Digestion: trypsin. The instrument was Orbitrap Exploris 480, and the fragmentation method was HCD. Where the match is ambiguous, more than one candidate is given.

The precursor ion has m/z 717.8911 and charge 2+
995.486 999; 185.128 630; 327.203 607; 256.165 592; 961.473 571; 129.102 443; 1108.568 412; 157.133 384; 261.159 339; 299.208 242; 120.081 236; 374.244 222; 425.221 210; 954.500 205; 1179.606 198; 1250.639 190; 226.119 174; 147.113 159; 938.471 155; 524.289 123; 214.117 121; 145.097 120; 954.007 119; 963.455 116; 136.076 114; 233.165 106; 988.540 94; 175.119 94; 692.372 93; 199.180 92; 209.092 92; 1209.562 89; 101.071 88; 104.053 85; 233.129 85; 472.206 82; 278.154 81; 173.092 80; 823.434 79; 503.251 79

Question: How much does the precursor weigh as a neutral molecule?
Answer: Mass (neutral) 1433.768 Da, computed as (m/z − 1.00728) × 2.

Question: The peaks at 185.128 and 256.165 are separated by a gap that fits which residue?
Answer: The step is 71.037; alanine (A) has residue mass 71.037 and matches it.

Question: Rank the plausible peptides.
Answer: {"IAAAIGDADIVFMK": 0.90}

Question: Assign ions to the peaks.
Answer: 104.053 imm M; 120.081 imm F; 129.102 y1-H2O+; 147.113 y1+; 157.133 a2+; 185.128 b2+; 214.117 internal AAA; 256.165 b3+; 278.154 y2+; 299.208 a4+; 327.203 b4+; 425.221 y3+; 524.289 y4+; 823.434 y7+; 938.471 y8+; 995.486 y9+; 1108.568 y10+; 1179.606 y11+; 1250.639 y12+